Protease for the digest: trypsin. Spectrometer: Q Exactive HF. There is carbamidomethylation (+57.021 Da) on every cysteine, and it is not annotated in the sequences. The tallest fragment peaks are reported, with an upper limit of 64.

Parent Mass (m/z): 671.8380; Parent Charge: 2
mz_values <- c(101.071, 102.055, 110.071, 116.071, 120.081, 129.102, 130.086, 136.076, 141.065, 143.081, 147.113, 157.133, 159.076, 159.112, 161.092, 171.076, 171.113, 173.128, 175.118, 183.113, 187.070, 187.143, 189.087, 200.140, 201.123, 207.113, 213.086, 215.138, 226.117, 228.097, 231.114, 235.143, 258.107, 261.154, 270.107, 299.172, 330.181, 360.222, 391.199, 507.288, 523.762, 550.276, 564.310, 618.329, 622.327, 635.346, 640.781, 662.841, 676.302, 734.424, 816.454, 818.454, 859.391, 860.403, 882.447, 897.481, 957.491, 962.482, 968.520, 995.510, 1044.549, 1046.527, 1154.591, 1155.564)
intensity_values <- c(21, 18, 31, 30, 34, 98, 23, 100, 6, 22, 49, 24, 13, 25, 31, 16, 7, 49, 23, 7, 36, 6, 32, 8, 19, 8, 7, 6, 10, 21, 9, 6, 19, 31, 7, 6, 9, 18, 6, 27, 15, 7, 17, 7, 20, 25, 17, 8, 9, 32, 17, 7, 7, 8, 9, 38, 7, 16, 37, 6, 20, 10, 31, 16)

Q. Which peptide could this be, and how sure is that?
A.
1. STGEAYVQFVNK, high, 99%

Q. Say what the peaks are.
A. 136.076 imm(Y); 129.102 y1-H2O; 147.113 y1; 897.481 y7; 968.520 y8; 187.070 int. GE; 120.081 imm(F); 734.424 y6; 189.087 b2; 161.092 a2; 261.154 y2; 1154.591 y10; 507.288 y4; 635.346 y5; 130.086 y1-NH3; 228.097 b3-H2O; 101.071 imm(Q); 258.107 int. GEA; 360.222 y3; 102.055 imm(E); 171.076 b2-H2O; 159.076 int. TG; 662.841 precursor-H2O++; 618.329 y5-NH3; 141.065 int. TG-H2O; 391.199 int. YVQ

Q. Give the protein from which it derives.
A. RRM domain-containing protein (100115988, A0A7M7H952), residues 153 to 164.

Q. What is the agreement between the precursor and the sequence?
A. +3.7 ppm, based on a calculated m/z of 671.8355.

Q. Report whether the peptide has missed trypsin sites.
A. No.

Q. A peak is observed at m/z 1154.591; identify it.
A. The ion at m/z 1154.591 is y10, corresponding to the last 10 residues (GEAYVQFVNK), charge 1+.